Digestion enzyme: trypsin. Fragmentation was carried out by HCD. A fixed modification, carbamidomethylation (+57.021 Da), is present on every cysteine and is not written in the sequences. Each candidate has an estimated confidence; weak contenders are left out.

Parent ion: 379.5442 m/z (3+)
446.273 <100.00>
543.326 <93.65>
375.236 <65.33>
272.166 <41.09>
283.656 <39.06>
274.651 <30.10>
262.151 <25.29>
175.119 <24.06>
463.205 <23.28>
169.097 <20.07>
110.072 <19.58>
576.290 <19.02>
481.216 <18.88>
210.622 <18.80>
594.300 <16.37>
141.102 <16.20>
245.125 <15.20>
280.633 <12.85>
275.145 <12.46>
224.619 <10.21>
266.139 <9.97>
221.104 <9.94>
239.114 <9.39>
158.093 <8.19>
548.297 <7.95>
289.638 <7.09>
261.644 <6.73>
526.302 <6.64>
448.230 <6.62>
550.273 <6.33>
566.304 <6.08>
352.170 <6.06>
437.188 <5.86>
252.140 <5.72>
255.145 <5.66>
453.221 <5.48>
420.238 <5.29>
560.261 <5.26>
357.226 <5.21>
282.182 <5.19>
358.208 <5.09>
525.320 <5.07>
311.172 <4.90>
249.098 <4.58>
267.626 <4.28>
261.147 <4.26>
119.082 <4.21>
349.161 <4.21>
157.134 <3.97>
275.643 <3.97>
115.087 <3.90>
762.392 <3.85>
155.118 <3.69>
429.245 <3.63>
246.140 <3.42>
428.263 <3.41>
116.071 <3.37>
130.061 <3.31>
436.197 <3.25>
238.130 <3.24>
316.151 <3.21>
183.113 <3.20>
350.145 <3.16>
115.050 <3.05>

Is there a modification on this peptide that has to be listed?
The answer is no.

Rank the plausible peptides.
GGQHTLPALSR
Confidence: firm

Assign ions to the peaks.
  175.119 y1
  262.151 y2
  375.236 y3
  446.273 y4
  543.326 y5
  272.166 y5(2+)
  115.050 b2
  481.216 b5
  594.300 b6
  762.392 b8
  158.093 y1-NH3
  245.125 y2-NH3
  357.226 y3-H2O
  358.208 y3-NH3
  428.263 y4-H2O
  429.245 y4-NH3
  525.320 y5-H2O
  526.302 y5-NH3
  463.205 b5-H2O
  576.290 b6-H2O
  453.221 a5
  566.304 a6
  141.102 internal PA-CO
  169.097 internal PA
  221.104 internal HT-H2O
  239.114 internal HT
  282.182 internal LPA
  110.072 H immonium

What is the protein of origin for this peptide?
Regulator of G-protein signaling 3 (RGS3, P49796), residues 449 to 459.

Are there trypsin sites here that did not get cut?
Missed sites: 0.

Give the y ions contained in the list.
y1, y2, y3, y4 and y5.

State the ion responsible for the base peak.
For m/z 446.273, the assignment is y4: the last 4 residues (ALSR), charge 1+.